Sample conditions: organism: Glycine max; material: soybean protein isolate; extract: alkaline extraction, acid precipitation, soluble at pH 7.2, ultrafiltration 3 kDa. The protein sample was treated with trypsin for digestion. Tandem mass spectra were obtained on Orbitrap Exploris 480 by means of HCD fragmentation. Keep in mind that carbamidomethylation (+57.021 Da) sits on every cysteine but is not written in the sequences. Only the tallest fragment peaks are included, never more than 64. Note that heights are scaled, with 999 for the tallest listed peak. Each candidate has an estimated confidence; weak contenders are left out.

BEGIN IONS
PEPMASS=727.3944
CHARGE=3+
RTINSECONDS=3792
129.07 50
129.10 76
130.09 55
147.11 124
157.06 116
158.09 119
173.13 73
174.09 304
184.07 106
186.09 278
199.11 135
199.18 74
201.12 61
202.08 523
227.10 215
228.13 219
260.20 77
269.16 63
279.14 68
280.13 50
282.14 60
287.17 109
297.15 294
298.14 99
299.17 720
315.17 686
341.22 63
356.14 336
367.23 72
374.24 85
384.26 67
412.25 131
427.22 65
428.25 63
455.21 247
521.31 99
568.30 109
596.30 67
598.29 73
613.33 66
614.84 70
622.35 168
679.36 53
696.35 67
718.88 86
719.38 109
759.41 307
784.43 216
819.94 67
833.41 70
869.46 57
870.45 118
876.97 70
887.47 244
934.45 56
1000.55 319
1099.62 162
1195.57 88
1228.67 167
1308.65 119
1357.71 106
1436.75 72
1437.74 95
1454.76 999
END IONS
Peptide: NSLLNALPEEVIQHTFNLK, 0.99
Elemental formula: C98H158N26O30
Monoisotopic mass: 2179.1637 Da
Intensity explained: 89%
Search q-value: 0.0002
Specificity: one end was not made by the enzyme
Order not shown by the fragments: N1-S2
Fragment ions: {"147.11": "y(1)", "260.20": "y(2)", "374.24": "y(3)", "521.31": "y(4)", "622.35": "y(5)", "759.41": "y(6)", "887.47": "y(7)", "1000.55": "y(8)", "1099.62": "y(9)", "1228.67": "y(10)", "614.84": "y(10)^2", "1357.71": "y(11)", "679.36": "y(11)^2", "1454.76": "y(12)", "784.43": "y(13)^2", "819.94": "y(14)^2", "876.97": "y(15)^2", "202.08": "b(2)", "315.17": "b(3)", "428.25": "b(4)", "613.33": "b(6)", "129.10": "y(1)-H2O", "130.09": "y(1)-NH3", "869.46": "y(7)-H2O", "870.45": "y(7)-NH3", "1436.75": "y(12)-H2O", "1437.74": "y(12)-NH3", "718.88": "y(12)-H2O^2", "719.38": "y(12)-NH3^2", "184.07": "b(2)-H2O", "297.15": "b(3)-H2O", "298.14": "b(3)-NH3", "596.30": "b(6)-NH3", "174.09": "a(2)", "287.17": "a(3)", "158.09": "NA-CO internal", "173.13": "SL-CO internal", "186.09": "NA internal", "199.11": "PE-CO internal", "201.12": "SL internal", "227.10": "PE internal", "228.13": "LN internal", "299.17": "LNA internal", "341.22": "LLN internal", "356.14": "PEE internal", "412.25": "LLNA internal", "455.21": "PEEV internal", "568.30": "PEEVI internal", "696.35": "PEEVIQ internal"}